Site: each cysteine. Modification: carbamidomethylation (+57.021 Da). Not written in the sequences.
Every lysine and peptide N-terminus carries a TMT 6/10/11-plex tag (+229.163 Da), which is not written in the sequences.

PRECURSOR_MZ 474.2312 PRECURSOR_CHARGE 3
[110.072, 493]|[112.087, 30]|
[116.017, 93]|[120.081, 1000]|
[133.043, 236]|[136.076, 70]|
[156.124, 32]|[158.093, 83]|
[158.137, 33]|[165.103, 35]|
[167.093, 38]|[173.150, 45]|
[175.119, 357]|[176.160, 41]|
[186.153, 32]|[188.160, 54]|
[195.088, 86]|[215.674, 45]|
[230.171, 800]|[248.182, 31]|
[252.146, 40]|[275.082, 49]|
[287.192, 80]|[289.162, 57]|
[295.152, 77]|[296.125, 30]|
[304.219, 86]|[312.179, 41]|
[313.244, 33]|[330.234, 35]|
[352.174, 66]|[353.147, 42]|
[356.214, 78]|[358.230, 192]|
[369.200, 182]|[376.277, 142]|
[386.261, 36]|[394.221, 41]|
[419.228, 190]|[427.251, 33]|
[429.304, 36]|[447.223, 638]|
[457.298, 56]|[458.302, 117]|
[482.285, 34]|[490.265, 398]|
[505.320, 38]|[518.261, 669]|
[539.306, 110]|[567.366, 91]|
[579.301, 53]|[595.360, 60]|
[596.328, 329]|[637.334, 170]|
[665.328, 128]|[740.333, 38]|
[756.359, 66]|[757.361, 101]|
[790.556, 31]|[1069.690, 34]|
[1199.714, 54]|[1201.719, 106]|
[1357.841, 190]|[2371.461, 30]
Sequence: GCAFCGGLGHR
Estimated confidence: 99%
Chemical formula: C56[13C]4H94N19[15N]O16S2; Precursor mass error: +1.1 ppm; Share of listed intensity explained: 73%; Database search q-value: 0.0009; Protein match: Probable ATP-dependent RNA helicase DDX41 (DDX41, Q9UJV9); Location: 581-591; Taxon: Homo sapiens; Precursor neutral mass: 1419.672 Da; Residues the ladder does not order: none
Labelled peaks: 110.072 Imm-H, 112.087 Imm-R-NH3, 120.081 Imm-F, 133.043 Imm-C(cam), 158.093 y1-NH3, 167.093 internal GH-CO, 175.119 y1, 195.088 internal GH, 230.171 intact tag, 275.082 internal CGG, 287.192 b1, 295.152 y2-NH3, 312.179 y2, 352.174 y3-NH3, 369.200 y3, 419.228 a2, 447.223 b2, 482.285 y4, 490.265 a3, 518.261 b3, 539.306 y5, 579.301 y6-NH3, 596.328 y6, 637.334 a4, 665.328 b4, 756.359 y7

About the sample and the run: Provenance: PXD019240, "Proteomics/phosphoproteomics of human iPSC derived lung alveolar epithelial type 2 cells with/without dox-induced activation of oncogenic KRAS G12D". The sample was taken from Homo sapiens. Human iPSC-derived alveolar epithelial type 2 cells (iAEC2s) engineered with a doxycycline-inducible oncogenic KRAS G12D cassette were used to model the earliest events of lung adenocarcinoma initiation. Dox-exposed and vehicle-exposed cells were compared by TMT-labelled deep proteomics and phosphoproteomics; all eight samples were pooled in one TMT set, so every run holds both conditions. Sample details: strain: iPSC line with NKX2-1 GFP and SFTPC tdTomato reporters; material: iPSC-derived alveolar epithelial type 2 cells; genotype: doxycycline-inducible KRAS G12D in AAVS1; extract: whole proteome; tmt mix: doxycycline vs vehicle. Peptides were generated by digestion with trypsin. Instrument used: Q Exactive HF-X. Where isotope peaks gave a fragment's charge, it was converted to its singly charged m/z.